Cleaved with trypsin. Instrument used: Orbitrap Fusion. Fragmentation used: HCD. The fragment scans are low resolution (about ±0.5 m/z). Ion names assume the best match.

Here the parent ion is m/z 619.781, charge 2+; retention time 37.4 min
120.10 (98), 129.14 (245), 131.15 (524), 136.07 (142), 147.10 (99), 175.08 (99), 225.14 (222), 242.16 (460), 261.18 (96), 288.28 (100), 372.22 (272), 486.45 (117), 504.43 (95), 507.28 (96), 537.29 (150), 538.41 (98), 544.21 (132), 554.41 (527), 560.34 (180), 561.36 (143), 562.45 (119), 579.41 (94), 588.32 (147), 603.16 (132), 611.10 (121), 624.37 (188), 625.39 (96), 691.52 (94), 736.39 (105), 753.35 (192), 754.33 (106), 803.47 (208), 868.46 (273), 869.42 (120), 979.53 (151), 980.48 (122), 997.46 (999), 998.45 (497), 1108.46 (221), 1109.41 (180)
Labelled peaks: y1 +K 147.10; y2 +N 261.18; y4 +FT[+27.9949] 537.29; y5 +S 624.37; y6 +E 753.35; y7 +D 868.46; y8 +E 997.46; b2 +LQ 242.16; y1-H2O 129.14; y3-H2O 372.22; y6-NH3 736.39; y9-NH3 1108.46; y9-H2O^2 554.41; b2-NH3 225.14; precursor-H2O^2 611.10; imm(F) 120.10; y5+i 625.39; y6+i 754.33; y7+i 869.42; y8+i 998.45; y9-NH3+i 1109.41
Peptide call: LQEDESFT[+27.9949]NK (80%) or LQEDES[+27.9949]FTNK (10%)
Too few site-determining ions to place the modification firmly.